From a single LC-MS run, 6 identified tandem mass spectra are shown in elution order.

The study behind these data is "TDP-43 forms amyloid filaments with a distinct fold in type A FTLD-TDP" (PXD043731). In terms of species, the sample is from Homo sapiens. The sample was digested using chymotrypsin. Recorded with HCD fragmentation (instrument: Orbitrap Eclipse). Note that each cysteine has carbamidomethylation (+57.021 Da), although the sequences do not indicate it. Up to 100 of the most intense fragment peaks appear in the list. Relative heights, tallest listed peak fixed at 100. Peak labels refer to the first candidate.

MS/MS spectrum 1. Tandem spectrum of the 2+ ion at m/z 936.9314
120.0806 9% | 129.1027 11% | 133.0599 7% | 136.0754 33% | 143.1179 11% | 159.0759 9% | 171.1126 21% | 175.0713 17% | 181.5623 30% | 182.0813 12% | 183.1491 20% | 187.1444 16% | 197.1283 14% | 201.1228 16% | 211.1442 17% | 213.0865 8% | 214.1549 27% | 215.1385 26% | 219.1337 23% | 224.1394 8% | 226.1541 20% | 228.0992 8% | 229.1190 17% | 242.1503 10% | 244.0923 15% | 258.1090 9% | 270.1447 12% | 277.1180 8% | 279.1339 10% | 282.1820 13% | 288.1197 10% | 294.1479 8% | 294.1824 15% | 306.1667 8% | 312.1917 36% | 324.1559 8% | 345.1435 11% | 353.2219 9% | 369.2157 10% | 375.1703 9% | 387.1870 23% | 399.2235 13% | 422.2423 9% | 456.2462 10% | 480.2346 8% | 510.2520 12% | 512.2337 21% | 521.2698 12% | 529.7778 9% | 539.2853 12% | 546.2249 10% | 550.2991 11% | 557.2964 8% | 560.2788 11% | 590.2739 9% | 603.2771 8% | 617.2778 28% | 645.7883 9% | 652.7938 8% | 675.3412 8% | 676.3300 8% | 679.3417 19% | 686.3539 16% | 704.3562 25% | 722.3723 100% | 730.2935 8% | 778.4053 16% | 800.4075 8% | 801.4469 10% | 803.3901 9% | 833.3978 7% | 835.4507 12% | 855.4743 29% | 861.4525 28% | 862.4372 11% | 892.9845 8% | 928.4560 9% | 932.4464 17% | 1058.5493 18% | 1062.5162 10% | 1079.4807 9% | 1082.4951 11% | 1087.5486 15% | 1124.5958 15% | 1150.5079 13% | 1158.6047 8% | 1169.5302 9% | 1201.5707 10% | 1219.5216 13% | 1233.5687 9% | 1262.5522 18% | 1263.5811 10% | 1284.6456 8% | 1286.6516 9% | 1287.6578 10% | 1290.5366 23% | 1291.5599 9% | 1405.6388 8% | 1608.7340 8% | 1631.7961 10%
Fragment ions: {"219.1337": "y2 +SL", "306.1667": "y3 +S", "480.2346": "y5 +SS", "171.1126": "b2 +VA", "399.2235": "b4 +LD", "675.3412": "b6 +FE", "803.3901": "b7 +Q", "932.4464": "b8 +E", "1079.4807": "b9 +M(ox)", "1150.5079": "b10 +A", "201.1228": "y2-H2O", "1233.5687": "b11-H2O", "143.1179": "a2", "120.0806": "imm. F"}
Putative IDs: {"VALDFEQEM(ox)ATAASSSSL": "90%"}
Neutral mass: 1871.848 Da

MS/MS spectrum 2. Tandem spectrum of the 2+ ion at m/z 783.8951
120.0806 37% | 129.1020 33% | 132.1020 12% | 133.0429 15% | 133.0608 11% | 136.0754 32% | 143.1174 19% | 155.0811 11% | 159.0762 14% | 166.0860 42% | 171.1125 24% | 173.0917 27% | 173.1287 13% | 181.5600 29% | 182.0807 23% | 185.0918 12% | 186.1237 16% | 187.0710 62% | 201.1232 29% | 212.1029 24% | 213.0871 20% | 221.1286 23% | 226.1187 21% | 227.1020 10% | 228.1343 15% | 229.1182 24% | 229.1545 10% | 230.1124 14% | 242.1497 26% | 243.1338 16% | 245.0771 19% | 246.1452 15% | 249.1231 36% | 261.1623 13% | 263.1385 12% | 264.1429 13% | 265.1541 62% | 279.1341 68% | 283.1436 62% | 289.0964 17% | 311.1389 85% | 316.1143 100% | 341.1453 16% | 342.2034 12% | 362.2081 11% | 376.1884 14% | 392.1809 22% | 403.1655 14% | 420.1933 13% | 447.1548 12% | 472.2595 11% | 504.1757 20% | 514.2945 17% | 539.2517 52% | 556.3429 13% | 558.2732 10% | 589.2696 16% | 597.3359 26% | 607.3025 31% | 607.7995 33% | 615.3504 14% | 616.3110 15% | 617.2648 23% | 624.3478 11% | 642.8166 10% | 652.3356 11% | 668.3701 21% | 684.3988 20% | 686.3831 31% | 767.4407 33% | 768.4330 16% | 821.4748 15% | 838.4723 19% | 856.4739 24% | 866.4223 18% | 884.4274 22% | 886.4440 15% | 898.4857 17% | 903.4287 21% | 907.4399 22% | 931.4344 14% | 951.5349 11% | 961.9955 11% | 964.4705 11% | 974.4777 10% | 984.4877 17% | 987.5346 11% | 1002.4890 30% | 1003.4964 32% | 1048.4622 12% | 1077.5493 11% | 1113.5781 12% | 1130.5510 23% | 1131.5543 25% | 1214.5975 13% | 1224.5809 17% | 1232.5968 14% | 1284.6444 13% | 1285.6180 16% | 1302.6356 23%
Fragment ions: {"166.0860": "y1 +F", "265.1541": "y2 +V", "187.0710": "b2 +AD", "316.1143": "b3 +E", "447.1548": "b4 +M", "504.1757": "b5 +G", "617.2648": "b6 +L", "903.4287": "b9 +GKT", "1002.4890": "b10 +V", "1130.5510": "b11 +Q", "1302.6356": "b13 +TA", "984.4877": "b10-H2O", "607.3025": "b12-H2O++", "1285.6180": "b13-NH3", "642.8166": "b13-H2O++", "159.0762": "a2", "228.1343": "internal GLG", "120.0806": "imm. F", "607.7995": "b12-H2O++ iso1", "1003.4964": "b10 iso1", "1131.5543": "b11 iso1"}
Putative IDs: {"ADEMGLGKTVQTAVF": "99%"}
Taxon: Homo sapiens; Neutral mass: 1565.776 Da

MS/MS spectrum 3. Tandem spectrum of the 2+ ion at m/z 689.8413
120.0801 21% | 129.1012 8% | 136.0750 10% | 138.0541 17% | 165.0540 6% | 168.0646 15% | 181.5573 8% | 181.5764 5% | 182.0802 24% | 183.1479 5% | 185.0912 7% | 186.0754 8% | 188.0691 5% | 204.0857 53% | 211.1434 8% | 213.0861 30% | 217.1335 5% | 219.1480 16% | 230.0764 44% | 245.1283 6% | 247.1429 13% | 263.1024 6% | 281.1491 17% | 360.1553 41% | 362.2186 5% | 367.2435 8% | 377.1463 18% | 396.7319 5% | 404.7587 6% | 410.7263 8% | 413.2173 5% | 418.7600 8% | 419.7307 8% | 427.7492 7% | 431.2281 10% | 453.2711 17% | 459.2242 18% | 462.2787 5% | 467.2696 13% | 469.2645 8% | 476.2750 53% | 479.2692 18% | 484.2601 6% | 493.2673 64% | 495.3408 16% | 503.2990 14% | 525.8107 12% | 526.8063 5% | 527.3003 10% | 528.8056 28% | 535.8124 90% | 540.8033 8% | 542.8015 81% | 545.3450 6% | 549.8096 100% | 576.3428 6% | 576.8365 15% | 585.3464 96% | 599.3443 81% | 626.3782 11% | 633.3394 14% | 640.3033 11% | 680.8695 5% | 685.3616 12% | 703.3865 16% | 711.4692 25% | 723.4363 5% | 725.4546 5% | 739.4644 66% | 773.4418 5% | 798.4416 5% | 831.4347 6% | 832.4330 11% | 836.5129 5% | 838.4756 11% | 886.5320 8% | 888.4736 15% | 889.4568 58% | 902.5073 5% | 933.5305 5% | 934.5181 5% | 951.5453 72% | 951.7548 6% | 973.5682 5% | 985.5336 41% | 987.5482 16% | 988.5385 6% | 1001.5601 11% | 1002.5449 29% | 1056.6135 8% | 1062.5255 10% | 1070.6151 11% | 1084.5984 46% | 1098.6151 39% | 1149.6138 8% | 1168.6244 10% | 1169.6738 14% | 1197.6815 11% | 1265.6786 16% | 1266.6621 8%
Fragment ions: {"703.3865": "y5", "832.4330": "y6 +E", "889.4568": "y7 +G", "1002.5449": "y8 +L", "1149.6138": "y9 +F", "230.0764": "b2 +DN", "377.1463": "b3 +F", "493.2673": "y8-NH3++", "120.0801": "imm. F"}
Putative IDs: {"DNFLGEVRDKW": "90%"}
Taxon: Homo sapiens; Neutral mass: 1377.668 Da

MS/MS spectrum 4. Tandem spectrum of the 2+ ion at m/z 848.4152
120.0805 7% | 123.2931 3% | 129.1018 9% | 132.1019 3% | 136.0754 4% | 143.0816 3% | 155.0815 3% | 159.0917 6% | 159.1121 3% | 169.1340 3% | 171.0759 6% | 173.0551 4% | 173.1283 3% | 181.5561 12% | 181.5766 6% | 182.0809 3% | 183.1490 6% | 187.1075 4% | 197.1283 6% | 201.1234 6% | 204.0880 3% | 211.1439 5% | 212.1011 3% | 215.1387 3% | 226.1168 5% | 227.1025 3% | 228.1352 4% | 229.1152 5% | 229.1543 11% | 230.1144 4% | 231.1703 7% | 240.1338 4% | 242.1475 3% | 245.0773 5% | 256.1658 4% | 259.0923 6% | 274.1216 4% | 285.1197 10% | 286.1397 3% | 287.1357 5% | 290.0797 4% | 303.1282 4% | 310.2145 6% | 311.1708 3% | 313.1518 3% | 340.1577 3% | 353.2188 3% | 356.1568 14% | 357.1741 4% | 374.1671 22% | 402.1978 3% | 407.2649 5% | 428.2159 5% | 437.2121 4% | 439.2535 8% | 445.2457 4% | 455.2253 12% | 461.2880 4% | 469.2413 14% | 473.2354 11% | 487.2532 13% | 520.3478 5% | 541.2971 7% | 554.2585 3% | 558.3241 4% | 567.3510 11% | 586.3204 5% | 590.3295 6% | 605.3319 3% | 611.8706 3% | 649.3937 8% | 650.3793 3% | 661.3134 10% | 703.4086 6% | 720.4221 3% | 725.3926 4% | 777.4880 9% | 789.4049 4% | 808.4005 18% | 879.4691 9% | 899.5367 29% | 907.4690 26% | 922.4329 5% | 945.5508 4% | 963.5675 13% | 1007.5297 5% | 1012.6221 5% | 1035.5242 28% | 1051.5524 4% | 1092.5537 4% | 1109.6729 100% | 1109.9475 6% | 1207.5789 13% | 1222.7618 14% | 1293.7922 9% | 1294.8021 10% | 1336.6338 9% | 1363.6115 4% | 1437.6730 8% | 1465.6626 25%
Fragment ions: {"132.1019": "y1 +L", "231.1703": "y2 +V", "661.3134": "y6", "808.4005": "b6", "907.4690": "b7 +V", "1035.5242": "b8 +Q", "1092.5537": "b9 +G", "1207.5789": "b10 +D", "1336.6338": "b11 +E", "1465.6626": "b12 +E", "879.4691": "a7", "1007.5297": "a8", "1437.6730": "a12", "120.0805": "imm. F"}
Putative IDs: {"RVFEEFVQGDEEVL": "99%"}
Taxon: Homo sapiens; Neutral mass: 1694.816 Da

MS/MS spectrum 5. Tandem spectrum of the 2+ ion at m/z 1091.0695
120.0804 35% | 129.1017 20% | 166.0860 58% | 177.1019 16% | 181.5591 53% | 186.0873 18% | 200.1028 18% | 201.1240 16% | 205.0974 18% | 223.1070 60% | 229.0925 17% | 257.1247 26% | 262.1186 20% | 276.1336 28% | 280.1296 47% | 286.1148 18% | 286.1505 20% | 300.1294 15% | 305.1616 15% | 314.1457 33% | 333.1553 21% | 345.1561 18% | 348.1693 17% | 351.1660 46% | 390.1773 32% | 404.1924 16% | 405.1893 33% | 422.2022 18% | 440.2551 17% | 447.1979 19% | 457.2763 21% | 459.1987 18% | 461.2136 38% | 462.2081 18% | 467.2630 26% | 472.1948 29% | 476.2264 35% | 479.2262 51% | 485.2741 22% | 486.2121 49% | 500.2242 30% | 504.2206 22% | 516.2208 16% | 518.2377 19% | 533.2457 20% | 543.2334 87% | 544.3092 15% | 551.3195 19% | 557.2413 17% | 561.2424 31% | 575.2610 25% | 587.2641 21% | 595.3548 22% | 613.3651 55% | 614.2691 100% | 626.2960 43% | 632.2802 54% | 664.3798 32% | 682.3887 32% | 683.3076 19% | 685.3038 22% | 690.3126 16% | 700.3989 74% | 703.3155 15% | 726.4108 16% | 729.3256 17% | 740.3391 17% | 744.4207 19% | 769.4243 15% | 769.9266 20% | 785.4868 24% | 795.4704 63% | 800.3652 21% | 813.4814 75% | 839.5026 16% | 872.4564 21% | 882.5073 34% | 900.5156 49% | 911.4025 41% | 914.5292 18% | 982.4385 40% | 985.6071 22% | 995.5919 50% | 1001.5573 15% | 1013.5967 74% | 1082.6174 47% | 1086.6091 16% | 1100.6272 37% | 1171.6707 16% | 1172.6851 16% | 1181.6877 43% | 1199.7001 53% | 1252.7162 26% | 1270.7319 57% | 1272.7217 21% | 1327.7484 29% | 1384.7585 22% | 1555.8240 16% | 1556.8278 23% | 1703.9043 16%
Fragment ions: {"166.0860": "y1 +F", "223.1070": "y2 +G", "280.1296": "y3 +G", "351.1660": "y4 +A", "422.2022": "y5 +A", "479.2262": "y6 +G", "626.2960": "y7 +F", "683.3076": "y8 +G", "740.3391": "y9 +G", "911.4025": "y12 +GGG", "982.4385": "y13 +A", "485.2741": "b6", "613.3651": "b7 +K", "700.3989": "b8 +S", "813.4814": "b9 +I", "900.5156": "b10 +S", "1013.5967": "b11 +I", "1100.6272": "b12 +S", "1199.7001": "b13 +V", "1270.7319": "b14 +A", "1327.7484": "b15 +G", "664.3798": "b15++", "1384.7585": "b16 +G", "1555.8240": "b19 +GGG", "205.0974": "y2-H2O", "262.1186": "y3-H2O", "333.1553": "y4-H2O", "467.2630": "b6-H2O", "595.3548": "b7-H2O", "682.3887": "b8-H2O", "795.4704": "b9-H2O", "882.5073": "b10-H2O", "995.5919": "b11-H2O", "1082.6174": "b12-H2O", "1181.6877": "b13-H2O", "1252.7162": "b14-H2O", "769.4243": "b19-H2O++", "129.1017": "a2", "457.2763": "a6", "785.4868": "a9", "985.6071": "a11", "186.0873": "internal AGG", "200.1028": "internal GAA", "201.1240": "internal SI", "229.0925": "internal GGGG", "257.1247": "internal GAAG", "276.1336": "internal FGA", "120.0804": "imm. F", "769.9266": "b19-H2O++ iso1", "1556.8278": "b19 iso1"}
Putative IDs: {"VGLGGTKSISISVAGGGGGFGAAGGF": "98%"}
Taxon: Homo sapiens; Neutral mass: 2180.124 Da

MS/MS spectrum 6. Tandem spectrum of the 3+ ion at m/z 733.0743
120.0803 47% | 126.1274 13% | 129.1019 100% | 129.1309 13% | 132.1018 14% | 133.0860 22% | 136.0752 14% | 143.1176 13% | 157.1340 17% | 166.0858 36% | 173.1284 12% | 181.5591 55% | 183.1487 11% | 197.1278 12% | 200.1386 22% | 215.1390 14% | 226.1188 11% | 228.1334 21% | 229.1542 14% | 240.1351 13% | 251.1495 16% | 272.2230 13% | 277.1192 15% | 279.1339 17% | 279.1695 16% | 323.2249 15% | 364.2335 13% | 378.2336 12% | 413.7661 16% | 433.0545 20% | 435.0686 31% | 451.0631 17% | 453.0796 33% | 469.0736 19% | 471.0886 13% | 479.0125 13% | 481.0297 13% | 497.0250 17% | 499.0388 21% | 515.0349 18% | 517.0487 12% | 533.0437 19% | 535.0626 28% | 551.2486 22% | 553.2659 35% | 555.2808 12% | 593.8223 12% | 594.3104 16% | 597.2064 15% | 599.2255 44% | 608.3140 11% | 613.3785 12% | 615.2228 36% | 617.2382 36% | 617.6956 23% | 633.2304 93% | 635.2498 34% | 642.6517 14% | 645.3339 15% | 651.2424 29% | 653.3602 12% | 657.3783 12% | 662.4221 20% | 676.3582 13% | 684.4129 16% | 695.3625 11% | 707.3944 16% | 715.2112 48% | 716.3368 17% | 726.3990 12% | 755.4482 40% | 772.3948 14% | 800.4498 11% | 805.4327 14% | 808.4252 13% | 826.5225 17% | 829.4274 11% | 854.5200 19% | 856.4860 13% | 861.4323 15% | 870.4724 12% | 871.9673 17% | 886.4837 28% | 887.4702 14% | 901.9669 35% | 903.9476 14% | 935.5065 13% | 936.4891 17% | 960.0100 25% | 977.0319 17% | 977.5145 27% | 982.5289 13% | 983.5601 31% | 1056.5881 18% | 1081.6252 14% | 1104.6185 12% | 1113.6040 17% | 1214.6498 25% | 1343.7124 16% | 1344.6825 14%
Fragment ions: {"132.1018": "y1 +L", "279.1695": "y2 +F", "657.3783": "y6", "886.4837": "y8 +TQ", "1056.5881": "y10 +GI", "1113.6040": "y11 +G", "1214.6498": "y12 +T", "1343.7124": "y13 +E", "613.3785": "b5", "684.4129": "b6 +A", "755.4482": "b7 +A", "378.2336": "b7++", "854.5200": "b8 +V", "983.5601": "b9 +E", "960.0100": "b19++", "982.5289": "y9-NH3", "887.4702": "b17-NH3++", "826.5225": "a8", "120.0803": "imm. F"}
Putative IDs: {"RKTQVAAVETGGITQHIGAFL": "98%"}
Taxon: Homo sapiens; Neutral mass: 2196.201 Da